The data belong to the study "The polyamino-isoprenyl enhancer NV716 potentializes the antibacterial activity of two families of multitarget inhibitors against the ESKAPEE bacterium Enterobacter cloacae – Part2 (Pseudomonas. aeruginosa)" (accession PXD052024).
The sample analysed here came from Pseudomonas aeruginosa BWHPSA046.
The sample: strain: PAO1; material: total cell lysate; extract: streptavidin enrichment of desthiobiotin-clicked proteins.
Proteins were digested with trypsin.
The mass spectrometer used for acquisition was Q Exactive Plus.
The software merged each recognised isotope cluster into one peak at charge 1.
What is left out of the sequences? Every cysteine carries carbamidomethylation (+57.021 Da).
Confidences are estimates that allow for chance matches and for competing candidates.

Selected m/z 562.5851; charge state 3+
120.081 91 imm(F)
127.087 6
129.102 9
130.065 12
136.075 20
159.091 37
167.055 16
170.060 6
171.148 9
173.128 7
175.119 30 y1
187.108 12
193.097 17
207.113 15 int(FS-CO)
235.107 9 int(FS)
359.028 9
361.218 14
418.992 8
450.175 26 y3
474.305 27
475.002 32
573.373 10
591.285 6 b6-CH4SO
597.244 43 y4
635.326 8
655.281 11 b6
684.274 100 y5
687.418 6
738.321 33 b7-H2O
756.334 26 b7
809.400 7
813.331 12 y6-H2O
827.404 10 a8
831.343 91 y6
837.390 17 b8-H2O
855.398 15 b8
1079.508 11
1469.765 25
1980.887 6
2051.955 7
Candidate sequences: {"AAM(+15.99)HLDTVFSFCDR": 0.70, "SAMHLDTVFSFCDR": 0.25}
More than one sequence is compatible with the scan.